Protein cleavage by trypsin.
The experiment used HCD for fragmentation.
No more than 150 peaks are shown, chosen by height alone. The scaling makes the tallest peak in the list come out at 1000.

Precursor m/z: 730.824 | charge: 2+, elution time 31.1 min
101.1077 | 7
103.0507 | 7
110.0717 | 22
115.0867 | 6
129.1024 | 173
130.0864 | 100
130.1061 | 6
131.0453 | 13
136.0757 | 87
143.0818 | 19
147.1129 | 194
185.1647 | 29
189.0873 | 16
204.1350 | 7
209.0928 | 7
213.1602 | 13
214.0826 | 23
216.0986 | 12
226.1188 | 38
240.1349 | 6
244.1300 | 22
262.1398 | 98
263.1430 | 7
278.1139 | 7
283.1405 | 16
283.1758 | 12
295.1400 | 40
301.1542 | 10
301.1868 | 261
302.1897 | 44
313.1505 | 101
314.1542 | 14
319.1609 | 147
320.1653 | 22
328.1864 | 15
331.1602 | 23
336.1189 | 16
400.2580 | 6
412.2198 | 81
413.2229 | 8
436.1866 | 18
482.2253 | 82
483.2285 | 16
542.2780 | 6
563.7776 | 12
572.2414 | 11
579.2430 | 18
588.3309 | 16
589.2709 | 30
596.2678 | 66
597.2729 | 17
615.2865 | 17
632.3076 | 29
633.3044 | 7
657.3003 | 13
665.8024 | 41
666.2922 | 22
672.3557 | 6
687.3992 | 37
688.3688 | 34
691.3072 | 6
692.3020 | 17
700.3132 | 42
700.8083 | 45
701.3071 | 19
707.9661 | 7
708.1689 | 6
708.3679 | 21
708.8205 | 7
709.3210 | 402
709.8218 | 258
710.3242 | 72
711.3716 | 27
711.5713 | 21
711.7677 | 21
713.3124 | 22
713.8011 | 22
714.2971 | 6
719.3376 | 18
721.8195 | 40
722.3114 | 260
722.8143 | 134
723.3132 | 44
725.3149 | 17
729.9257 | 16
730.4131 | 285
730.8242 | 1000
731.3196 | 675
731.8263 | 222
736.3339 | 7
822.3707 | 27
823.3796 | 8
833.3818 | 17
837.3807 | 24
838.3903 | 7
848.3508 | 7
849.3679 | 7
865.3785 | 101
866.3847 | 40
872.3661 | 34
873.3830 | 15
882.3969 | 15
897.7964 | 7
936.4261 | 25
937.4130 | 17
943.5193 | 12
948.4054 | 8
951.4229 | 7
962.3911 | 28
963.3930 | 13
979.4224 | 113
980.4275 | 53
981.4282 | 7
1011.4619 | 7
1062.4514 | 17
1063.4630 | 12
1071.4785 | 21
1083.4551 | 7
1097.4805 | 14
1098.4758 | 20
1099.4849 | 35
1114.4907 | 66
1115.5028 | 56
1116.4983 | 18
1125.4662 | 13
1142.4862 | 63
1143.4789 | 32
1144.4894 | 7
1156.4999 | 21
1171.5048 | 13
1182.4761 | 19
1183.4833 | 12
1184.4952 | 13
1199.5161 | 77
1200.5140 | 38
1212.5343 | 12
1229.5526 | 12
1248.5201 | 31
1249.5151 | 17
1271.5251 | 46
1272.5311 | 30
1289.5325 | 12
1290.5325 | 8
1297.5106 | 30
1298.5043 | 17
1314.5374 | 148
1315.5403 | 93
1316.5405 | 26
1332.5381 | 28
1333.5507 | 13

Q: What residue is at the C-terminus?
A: The residue is lysine (K).

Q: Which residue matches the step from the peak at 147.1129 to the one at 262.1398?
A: For a gap of 115.0269, the match is aspartate (D), with residue mass 115.0269.

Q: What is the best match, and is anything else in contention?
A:
- [+43.0058]-STNSRFENYGDK (confidence 0.99)

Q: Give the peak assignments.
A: 147.1129 y1 +K, 262.1398 y2 +D, 319.1609 y3 +G, 482.2253 y4 +Y, 596.2678 y5 +N, 725.3149 y6 +E, 1229.5526 y10, 615.2865 y10^2, 665.8024 y11^2 +T, 131.0453 b1 +[+43.0058]-S, 589.2709 b5, 736.3339 b6 +F, 865.3785 b7 +E, 979.4224 b8 +N, 1142.4862 b9 +Y, 1199.5161 b10 +G, 1314.5374 b11 +D, 129.1024 y1-H2O, 130.0864 y1-NH3, 244.1300 y2-H2O, 301.1542 y3-H2O, 579.2430 y5-NH3, 1011.4619 y8-NH3, 1098.4758 y9-NH3, 1212.5343 y10-NH3, 657.3003 y11-NH3^2, 214.0826 b2-H2O, 572.2414 b5-NH3, 848.3508 b7-NH3, 962.3911 b8-NH3, 1125.4662 b9-NH3, 1182.4761 b10-NH3, 1297.5106 b11-NH3, 103.0507 a1, 837.3807 a7, 951.4229 a8, 1114.4907 a9, 721.8195 prec-H2O^2, 722.3114 prec-NH3^2, 730.8242 prec^2, 216.0986 int(TN), 278.1139 int(NY), 336.1189 int(YGD), 101.1077 Imm-K, 136.0757 Imm-Y, 130.1061 y1-H2O iso1, 263.1430 y2 iso1, 320.1653 y3 iso1, 483.2285 y4 iso1, 597.2729 y5 iso1, 722.8143 prec-NH3^2 iso1, 723.3132 prec-NH3^2 iso2, 731.3196 prec^2 iso1, 731.8263 prec^2 iso2, 838.3903 a7 iso1, 866.3847 b7 iso1, 963.3930 b8-NH3 iso1, 980.4275 b8 iso1, 981.4282 b8 iso2, 1115.5028 a9 iso1, 1116.4983 a9 iso2, 1183.4833 b10-NH3 iso1, 1184.4952 b10-NH3 iso2, 1200.5140 b10 iso1, 1298.5043 b11-NH3 iso1, 1315.5403 b11 iso1, 1316.5405 b11 iso2

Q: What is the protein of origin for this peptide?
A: Heterogeneous nuclear ribonucleoprotein U-like protein 1 (HNRNPUL1, Q9BUJ2), residues 311 to 322.